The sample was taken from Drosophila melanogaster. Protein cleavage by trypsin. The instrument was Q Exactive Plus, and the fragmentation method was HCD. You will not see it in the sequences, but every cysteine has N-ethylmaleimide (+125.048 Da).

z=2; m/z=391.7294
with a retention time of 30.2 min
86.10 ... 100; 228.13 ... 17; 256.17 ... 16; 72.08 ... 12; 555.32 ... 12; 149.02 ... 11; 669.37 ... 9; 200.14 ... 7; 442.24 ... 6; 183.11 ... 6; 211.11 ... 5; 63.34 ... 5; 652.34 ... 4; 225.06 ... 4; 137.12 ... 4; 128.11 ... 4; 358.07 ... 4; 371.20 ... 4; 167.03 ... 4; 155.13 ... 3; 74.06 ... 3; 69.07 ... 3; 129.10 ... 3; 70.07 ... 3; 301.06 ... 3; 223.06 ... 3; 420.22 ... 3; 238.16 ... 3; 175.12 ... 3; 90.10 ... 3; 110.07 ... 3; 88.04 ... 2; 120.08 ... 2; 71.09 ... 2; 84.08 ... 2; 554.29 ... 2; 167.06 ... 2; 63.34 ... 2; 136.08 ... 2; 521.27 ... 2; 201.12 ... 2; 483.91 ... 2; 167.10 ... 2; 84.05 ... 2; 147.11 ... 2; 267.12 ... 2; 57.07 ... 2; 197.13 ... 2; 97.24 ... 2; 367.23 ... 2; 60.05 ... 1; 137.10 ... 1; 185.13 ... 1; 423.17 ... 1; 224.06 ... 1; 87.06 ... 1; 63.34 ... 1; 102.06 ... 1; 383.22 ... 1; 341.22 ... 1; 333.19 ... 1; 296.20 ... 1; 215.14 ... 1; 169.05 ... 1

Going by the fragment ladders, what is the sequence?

Taking the precursor at m/z 391.7294 with its charge of 2+, we get a neutral mass of 781.444 Da.

Starting from water plus a proton (19.018), the y series reads from the C-terminus:
y1 155.13: +136.11 = K(+8.01)
y2 256.17: +101.04 = T
y3 371.20: +115.03 = D
y4 442.24: +71.04 = A
y5 555.32: +113.08 = L/I
y6 669.37: +114.05 = N
Mass difference, last y ion to MH+: 113.08 = L/I

b fragments, read from the N-terminus, starting with one proton (1.007):
b2 228.13: +227.12 = perhaps A + R, or L/I + N, or Q + V (order unknown)
b3 341.22: +113.09 = L/I

The match is INLADTK[+8.0142] (calculated mass 781.443 Da). These steps cannot tell L from I.

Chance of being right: 99%
Peak assignments:
* 155.13 = y1 +K[+8.0142]
* 256.17 = y2 +T
* 371.20 = y3 +D
* 442.24 = y4 +A
* 555.32 = y5 +L
* 669.37 = y6 +N
* 228.13 = b2 +IN
* 341.22 = b3 +L
* 137.12 = y1-18
* 238.16 = y2-18
* 652.34 = y6-17
* 211.11 = b2-17
* 200.14 = a2
* 383.22 = parent-17^2
* 185.13 = int LA
* 74.06 = immonium T
* 86.10 = immonium L/I
* 87.06 = immonium N
* 88.04 = immonium D